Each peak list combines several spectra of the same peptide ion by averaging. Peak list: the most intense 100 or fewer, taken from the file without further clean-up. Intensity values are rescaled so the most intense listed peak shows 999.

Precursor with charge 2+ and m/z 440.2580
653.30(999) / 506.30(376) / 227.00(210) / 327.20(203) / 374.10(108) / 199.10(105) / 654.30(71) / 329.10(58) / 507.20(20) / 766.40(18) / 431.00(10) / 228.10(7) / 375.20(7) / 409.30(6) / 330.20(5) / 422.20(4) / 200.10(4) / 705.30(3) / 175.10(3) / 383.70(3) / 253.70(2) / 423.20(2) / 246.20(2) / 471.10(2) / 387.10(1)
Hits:
- ILFPYAR [0.98]
Modifications: none
Calculated monoisotopic mass: 878.5014 Da
Share of listed intensity explained: 94%
Bond coverage: 2 of 6
Residues the ladder does not order: P4-R7
Matched peaks:
a2	199.10
b2	227.00
y5^2	327.20
b3	374.10
b3 isotope	375.20
y4	506.30
y4 isotope	507.20
y5	653.30
y5 isotope	654.30

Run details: The specimen is from Escherichia coli. Fragment ions were generated by CID. MS2 resolution: low (0.5 m/z tolerance).